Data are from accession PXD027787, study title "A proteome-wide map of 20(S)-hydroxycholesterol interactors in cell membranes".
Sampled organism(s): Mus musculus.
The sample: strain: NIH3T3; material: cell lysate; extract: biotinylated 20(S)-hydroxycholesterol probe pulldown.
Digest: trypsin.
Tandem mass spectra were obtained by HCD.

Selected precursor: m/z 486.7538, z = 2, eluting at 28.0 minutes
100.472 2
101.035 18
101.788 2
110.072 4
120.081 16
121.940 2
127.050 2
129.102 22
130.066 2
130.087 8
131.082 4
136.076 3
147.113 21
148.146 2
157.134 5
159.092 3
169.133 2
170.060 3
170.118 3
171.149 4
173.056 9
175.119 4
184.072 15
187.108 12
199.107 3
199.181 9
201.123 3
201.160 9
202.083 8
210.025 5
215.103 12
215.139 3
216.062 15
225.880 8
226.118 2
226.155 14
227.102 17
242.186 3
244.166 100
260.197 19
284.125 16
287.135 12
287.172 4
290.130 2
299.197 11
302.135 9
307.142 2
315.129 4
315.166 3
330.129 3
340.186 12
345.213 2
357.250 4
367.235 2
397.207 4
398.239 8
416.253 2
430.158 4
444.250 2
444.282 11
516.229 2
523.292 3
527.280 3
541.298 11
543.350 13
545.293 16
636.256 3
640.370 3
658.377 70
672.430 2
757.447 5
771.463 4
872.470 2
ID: AGEGLEATPK
Conf.: 0.99
Chemical formula: C41H69N11O16 | Theoretical neutral mass: 971.4924 Da | Explained intensity: 47% | Order taken from the database: A1-G4
Fragment ions:
ion	m/z
y1-H2O	129.102
y1-NH3	130.087
y1	147.113
y2-H2O	226.155
y2	244.166
int. EAT-H2O	284.125
a4	287.135
int. EAT	302.135
b4	315.129
y3	345.213
y4-H2O	398.239
y4	416.253
y5-H2O	527.280
y5	545.293
y6-H2O	640.370
y6	658.377